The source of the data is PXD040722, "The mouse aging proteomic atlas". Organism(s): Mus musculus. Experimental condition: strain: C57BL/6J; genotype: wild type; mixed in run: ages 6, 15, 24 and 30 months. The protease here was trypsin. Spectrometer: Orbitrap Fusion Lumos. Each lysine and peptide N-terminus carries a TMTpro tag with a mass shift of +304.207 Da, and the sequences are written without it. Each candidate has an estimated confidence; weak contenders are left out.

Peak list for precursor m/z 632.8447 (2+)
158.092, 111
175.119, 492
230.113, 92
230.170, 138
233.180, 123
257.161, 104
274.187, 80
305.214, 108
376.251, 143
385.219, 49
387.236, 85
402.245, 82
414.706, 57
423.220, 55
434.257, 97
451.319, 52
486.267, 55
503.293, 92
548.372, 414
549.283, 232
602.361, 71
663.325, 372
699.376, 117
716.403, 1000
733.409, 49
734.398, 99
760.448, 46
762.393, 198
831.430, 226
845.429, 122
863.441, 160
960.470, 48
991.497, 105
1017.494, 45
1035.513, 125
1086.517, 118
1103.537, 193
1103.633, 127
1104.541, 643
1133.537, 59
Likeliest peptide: EDNVTQVR 0.99
Formula: C46[13C]7H90N14[15N]2O19
Calculated mass: 1263.6744 Da
Explained intensity: 62%
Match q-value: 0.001
Protein's organism: Mus musculus
Observed mass: 1263.675 Da
Annotated peaks: 175.119 is y1; 274.187 is y2; 402.245 is y3; 503.293 is y4; 602.361 is y5; 716.403 is y6; 831.430 is y7; 434.257 is b1; 549.283 is b2; 663.325 is b3; 762.393 is b4; 863.441 is b5; 991.497 is b6; 158.092 is y1-NH3; 257.161 is y2-NH3; 385.219 is y3-NH3; 486.267 is y4-NH3; 699.376 is y6-NH3; 845.429 is b5-H2O; 734.398 is a4; 230.113 is internal-TQ; 305.214 is tag ion